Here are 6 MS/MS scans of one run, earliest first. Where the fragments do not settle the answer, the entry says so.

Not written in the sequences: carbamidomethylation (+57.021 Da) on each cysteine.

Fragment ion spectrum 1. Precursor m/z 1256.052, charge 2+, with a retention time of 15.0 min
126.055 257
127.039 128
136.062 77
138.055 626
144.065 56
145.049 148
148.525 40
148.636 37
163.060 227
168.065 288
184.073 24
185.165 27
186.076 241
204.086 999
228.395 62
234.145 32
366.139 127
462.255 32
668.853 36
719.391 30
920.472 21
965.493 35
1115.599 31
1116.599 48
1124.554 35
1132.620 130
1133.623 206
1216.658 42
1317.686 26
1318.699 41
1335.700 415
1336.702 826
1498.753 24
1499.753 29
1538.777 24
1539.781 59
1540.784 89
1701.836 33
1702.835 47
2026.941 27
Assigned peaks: 204.09 is HexNAc oxonium, 138.06 is HexNAc fragment oxonium, 1335.70 is Y1, 168.07 is HexNAc-2H2O oxonium, 186.08 is HexNAc-H2O oxonium, 1132.62 is Y0, 366.14 is HexHexNAc oxonium, 144.07 is HexNAc fragment oxonium, 234.15 is y2, 462.26 is y4, 719.39 is y7, 185.17 is a2, 1538.78 is Y2, 920.47 is y9
Best candidate: VLSN[+1378.4757]GTVEVSK
Confidence: good
Chemical formula: C100H171N15O58 | Explained intensity: 54% | Backbone bonds with an ion: 4 of 10 | Taxon: Spodoptera frugiperda

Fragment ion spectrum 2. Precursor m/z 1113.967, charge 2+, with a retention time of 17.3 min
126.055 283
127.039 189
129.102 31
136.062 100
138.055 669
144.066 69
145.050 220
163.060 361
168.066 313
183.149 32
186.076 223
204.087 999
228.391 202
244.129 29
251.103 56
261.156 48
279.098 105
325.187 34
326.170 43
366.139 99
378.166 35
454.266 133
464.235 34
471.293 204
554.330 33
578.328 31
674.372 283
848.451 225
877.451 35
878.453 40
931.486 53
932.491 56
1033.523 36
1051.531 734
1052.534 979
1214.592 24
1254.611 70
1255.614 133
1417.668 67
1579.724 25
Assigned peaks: 204.09 is HexNAc oxonium, 1051.53 is Y1, 138.06 is HexNAc fragment oxonium, 168.07 is HexNAc-2H2O oxonium, 848.45 is Y0, 186.08 is HexNAc-H2O oxonium, 471.29 is y4, 454.27 is y4-NH3, 279.10 is b2, 366.14 is HexHexNAc oxonium, 1254.61 is Y2, 144.07 is HexNAc fragment oxonium, 251.10 is a2, 261.16 is y2, 378.17 is b3, 325.19 is PIN internal, 129.10 is y1-H2O, 244.13 is y2-NH3
Best candidate: DYVPIN[+1378.4757]K
Confidence: good
Chemical formula: C91H147N11O52 | Explained intensity: 56% | Backbone bonds with an ion: 3 of 6

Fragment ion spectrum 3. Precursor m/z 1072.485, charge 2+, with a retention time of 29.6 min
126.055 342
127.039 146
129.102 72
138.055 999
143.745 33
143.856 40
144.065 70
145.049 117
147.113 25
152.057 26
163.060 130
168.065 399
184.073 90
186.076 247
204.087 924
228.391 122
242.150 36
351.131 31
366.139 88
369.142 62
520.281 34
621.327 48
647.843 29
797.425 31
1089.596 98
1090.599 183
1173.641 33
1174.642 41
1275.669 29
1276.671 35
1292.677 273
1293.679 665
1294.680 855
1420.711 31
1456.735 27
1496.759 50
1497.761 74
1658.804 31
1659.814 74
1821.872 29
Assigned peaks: 138.06 is HexNAc fragment oxonium, 204.09 is HexNAc oxonium, 168.07 is HexNAc-2H2O oxonium, 1292.68 is Y1, 186.08 is HexNAc-H2O oxonium, 1089.60 is Y0, 366.14 is HexHexNAc oxonium, 129.10 is y1-H2O, 144.07 is HexNAc fragment oxonium, 621.33 is y5, 242.15 is b2, 520.28 is y4, 797.43 is b7-NH3, 147.11 is y1
Best candidate: IQN[+1054.3700]LTMIEK
Confidence: good
Chemical formula: C87H150N14O45S | Explained intensity: 50% | Backbone bonds with an ion: 4 of 8

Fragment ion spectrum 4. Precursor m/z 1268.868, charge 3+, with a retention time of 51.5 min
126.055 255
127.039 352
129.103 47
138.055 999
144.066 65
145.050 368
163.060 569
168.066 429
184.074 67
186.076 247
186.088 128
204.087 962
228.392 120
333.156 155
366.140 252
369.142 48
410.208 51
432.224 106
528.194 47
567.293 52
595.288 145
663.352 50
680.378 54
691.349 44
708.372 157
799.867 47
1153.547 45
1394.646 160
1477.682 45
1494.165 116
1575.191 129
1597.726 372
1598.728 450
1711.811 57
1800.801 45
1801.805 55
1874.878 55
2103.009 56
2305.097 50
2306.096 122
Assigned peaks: -
Best candidate: unassigned

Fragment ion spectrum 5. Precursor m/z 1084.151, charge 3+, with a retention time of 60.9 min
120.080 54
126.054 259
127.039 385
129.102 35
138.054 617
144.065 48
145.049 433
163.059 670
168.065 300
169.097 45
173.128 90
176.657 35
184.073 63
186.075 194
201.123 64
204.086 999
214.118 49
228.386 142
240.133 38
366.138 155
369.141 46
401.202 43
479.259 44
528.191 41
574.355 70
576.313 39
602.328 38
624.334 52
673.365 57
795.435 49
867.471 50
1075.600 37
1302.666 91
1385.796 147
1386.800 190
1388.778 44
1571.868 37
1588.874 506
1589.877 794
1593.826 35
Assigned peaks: 204.09 is HexNAc oxonium, 1589.88 is Y1 M+1, 138.05 is HexNAc fragment oxonium, 1588.87 is Y1, 168.07 is HexNAc-2H2O oxonium, 186.08 is HexNAc-H2O oxonium, 1386.80 is Y0 M+1, 366.14 is HexHexNAc oxonium, 1385.80 is Y0, 173.13 is a2, 574.36 is y5, 201.12 is b2, 795.44 is b8-NH3, 144.07 is HexNAc fragment oxonium, 401.20 is b4, 528.19 is Hex2HexNAc oxonium, 129.10 is y1-H2O
Best candidate: TVAEIAN[+1864.6342]ISNILK
Confidence: good
Chemical formula: C131H224N18O75 | Explained intensity: 61% | Backbone bonds with an ion: 3 of 12

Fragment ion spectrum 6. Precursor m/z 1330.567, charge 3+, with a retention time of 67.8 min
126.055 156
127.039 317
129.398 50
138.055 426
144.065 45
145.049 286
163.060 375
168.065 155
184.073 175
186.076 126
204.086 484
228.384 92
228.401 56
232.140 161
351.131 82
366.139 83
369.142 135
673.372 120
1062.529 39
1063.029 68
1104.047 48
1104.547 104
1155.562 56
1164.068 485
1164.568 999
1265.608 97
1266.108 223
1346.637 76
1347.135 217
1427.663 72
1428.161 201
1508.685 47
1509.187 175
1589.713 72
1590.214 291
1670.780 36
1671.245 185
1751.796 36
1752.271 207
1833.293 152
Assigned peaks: -
Best candidate: unidentified

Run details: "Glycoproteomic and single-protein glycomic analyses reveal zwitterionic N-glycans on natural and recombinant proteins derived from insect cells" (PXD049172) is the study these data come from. Organisms in this study: Spodoptera frugiperda and Trichoplusia ni. Qualitative glycoproteomic survey of the native N-glycoproteome of insect cell lines used for recombinant protein production, looking for non-human glycan features such as phosphorylcholine and glucuronic acid. Whole-cell tryptic digests were enriched for glycopeptides by ion-pairing HILIC, and individual fractions were analysed by LC-MS/MS. These runs are fractions of a single pooled Sf9 sample. Conditions of this sample: strain: Sf9; material: whole cell lysate; medium: IPL-41 medium without additives; time: 4 days; extract: tryptic glycopeptides, IP-HILIC enriched; fraction: IP-HILIC fraction 35. Proteins were digested with trypsin. Run on Orbitrap Exploris 480.